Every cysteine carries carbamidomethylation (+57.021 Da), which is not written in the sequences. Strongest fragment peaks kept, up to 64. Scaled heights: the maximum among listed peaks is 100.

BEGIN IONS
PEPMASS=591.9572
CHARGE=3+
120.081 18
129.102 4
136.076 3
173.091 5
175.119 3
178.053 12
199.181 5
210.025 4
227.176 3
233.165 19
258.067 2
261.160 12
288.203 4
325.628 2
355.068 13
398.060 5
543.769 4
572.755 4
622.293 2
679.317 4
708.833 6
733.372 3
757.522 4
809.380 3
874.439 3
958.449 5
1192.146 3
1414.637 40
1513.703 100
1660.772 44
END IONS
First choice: IFVGNVSAACTSQELR plus a sodium ion in place of a proton (+21.982 Da), site not determined (90%)
From protein: RNA-binding protein 14 (RBM14, Q96PK6); Position in protein: 81-96; Species: Homo sapiens; Neutral mass: 1772.850 Da
Peak annotations:
- 175.119: y(1)
- 288.203: y(2)
- 572.755: y(10)^2+
- 622.293: y(11)^2+
- 679.317: y(12)^2+
- 1414.637: y(13)
- 1513.703: y(14)
- 1660.772: y(15)
- 261.160: b(2)
- 233.165: a(2)
- 120.081: immonium F

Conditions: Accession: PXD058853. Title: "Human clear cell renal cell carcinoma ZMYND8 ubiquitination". The biological material was derived from Homo sapiens. Conditions of this sample: strain: HEK293T; material: cell lysate immunoprecipitate; genotype: overexpression of tagged ZMYND8, ubiquitin and SPOP. Proteolysis: trypsin. Instrument | LTQ Orbitrap Elite. The software merged each recognised isotope cluster into one peak at charge 1.